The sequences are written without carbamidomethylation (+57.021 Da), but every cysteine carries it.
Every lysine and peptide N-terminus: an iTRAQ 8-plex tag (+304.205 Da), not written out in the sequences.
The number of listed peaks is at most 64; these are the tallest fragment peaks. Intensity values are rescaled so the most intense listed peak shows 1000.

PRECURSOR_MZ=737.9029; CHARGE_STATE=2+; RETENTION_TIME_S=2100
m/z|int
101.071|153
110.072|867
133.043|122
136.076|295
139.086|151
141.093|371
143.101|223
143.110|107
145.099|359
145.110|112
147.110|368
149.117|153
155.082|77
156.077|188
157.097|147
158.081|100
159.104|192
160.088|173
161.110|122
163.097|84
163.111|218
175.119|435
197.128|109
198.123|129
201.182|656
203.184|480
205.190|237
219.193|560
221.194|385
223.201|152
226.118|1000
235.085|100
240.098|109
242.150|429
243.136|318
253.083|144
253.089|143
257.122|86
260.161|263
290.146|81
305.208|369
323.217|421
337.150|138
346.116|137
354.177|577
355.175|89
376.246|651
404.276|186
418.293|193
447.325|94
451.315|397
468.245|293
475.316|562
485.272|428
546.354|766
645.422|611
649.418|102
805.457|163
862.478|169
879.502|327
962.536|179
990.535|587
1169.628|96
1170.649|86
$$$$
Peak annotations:
260.161  y2 +QL
485.272  y4 +PQ
376.246  b1 +A
475.316  b2 +V
546.354  b3 +A
645.422  b4 +V
805.457  b5 +C
862.478  b6 +G
990.535  b7 +Q
242.150  y2-H2O
243.136  y2-NH3
468.245  y4-NH3
447.325  a2
962.536  a7
346.116  int(CGQ)
354.177  int(QPQ)
101.071  imm(Q)
133.043  imm(C(cam))
Ranked matches:
1) AVAVCGQPQQL	0.99
Backbone bonds with an ion: 8 of 10 | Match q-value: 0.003 | Species: Penaeus vannamei | Cleavage: one end was not made by the enzyme | Residues whose order the peaks leave open: P8-Q9, Q10-L11

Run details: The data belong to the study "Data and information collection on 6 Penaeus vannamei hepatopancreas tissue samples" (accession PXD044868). The sample derives from Penaeus vannamei. The sample: material: hepatopancreas; treatment: white spot syndrome virus infection; time: 12 h post infection. The digestion used trypsin. Instrument of acquisition: Q Exactive HF.